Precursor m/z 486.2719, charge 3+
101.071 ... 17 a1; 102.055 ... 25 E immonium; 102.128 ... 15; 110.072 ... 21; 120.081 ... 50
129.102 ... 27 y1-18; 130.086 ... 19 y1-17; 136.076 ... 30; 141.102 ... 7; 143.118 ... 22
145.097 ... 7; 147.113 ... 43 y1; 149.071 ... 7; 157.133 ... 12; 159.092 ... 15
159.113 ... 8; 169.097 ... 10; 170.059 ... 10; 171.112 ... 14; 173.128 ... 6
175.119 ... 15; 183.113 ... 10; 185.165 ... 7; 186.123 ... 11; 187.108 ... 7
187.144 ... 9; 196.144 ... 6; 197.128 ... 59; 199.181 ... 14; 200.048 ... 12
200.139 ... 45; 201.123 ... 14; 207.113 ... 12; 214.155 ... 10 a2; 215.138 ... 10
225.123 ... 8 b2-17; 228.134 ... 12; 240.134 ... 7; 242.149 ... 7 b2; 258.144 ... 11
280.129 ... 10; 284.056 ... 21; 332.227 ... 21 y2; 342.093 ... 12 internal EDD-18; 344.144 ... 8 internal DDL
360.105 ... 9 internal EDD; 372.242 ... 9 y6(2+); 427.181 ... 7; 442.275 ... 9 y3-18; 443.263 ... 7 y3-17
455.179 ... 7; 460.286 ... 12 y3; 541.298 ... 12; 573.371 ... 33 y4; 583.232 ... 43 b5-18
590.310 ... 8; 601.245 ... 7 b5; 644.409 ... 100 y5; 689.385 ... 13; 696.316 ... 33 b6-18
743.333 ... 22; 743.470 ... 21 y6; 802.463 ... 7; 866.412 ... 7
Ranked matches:
- QLEDDLVALQK[+57.0215]K - 90%
PTMs: carbamidomethylation on K11
Monoisotopic mass: 1455.7933 Da
Precursor mass error: +0.4 ppm
Backbone bonds with an ion: 8 of 11
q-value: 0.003
Taxon: Danio rerio
Stretches of unproven order: Q1-L2, E3-D5

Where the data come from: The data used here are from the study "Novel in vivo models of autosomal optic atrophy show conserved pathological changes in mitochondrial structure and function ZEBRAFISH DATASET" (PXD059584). The sample was obtained from Danio rerio. Recorded for this sample: material: larval heads. The digest was prepared with trypsin. The instrument in this experiment was Q Exactive. Multiply charged fragments may be listed at their singly charged m/z, since the data were charge-deconvoluted.